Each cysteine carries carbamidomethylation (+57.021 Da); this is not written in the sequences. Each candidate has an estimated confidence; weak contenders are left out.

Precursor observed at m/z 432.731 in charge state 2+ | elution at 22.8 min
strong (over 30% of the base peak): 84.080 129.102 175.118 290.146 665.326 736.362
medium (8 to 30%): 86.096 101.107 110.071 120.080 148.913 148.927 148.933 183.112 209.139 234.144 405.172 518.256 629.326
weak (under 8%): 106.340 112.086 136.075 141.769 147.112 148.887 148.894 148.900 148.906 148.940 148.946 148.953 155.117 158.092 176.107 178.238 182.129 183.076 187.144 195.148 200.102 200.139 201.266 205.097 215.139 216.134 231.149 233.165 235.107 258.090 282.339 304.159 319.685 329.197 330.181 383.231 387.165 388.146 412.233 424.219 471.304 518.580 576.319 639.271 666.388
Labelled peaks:
* 175.118 = y1
* 290.146 = y2
* 405.172 = y3
* 518.256 = y4
* 665.326 = y5
* 736.362 = y6
* 200.139 = b2
* 158.092 = y1-NH3
* 387.165 = y3-H2O
* 388.146 = y3-NH3
* 182.129 = b2-H2O
* 183.112 = b2-NH3
* 329.197 = b3-H2O
* 330.181 = b3-NH3
* 101.107 = a1
* 424.219 = prec-NH3²⁺
* 84.080 = imm K-NH3
* 86.096 = imm L/I
* 112.086 = imm R-NH3
* 120.080 = imm F
Sequences that fit:
  KAFLN(+0.98)DR (0.99)
Elemental formula: C38H61N11O12 | Matched intensity: 57% | Bonds covered: 6 of 6 | Measured neutral mass: 863.447 Da | Order not fixed by the main ion series: none

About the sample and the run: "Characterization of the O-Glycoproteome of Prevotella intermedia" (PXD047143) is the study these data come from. The sample under study is from Prevotella intermedia ATCC 25611 = DSM 20706. Conditions of this sample: strain: ATCC 25611. Protease: trypsin. Acquired on Orbitrap Fusion Lumos.